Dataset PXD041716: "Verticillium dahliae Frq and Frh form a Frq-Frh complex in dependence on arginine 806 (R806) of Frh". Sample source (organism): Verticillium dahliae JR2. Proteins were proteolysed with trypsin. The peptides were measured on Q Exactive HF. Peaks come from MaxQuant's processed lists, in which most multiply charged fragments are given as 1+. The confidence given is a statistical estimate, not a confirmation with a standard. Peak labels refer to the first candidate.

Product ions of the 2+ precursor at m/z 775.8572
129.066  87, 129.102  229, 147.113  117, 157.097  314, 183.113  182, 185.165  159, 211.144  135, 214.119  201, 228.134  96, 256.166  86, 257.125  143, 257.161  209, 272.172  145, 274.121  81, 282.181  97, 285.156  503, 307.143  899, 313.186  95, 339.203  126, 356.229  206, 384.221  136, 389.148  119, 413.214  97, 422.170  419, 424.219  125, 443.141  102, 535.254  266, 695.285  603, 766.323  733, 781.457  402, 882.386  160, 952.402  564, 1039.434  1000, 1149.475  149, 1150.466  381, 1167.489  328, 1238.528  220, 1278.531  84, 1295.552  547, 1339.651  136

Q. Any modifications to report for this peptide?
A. Yes, specifically carbamidomethylation on C10 and carbamidomethylation on C13.

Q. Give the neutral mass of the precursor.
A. Result 1549.700 Da; calc: (m/z − 1.00728) × 2.

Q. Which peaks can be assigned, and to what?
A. {"147.113": "y1", "307.143": "y2", "422.170": "y3", "535.254": "y4", "695.285": "y5", "766.323": "y6", "952.402": "y7", "1039.434": "y8", "1167.489": "y9", "1238.528": "y10", "1295.552": "y11", "157.097": "b2", "256.166": "b3", "313.186": "b4", "384.221": "b5", "1149.475": "y9-H2O", "1150.466": "y9-NH3", "1278.531": "y11-NH3", "129.102": "a2", "356.229": "a5", "129.066": "int. GA", "214.119": "int. GVG", "228.134": "int. VGA", "257.125": "int. GAQ", "274.121": "int. SW", "285.156": "int. GVGA", "389.148": "int. C[Carbamidomethyl]LD"}

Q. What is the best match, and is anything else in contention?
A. {"VGVGAQSWAC[Carbamidomethyl]LDC[Carbamidomethyl]K": 0.99}

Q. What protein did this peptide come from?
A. alcohol dehydrogenase (NADP(+)) (BJF96_g9939, A0AA44W8G8), residues 90 to 103; number of other genes with the same peptide: 1.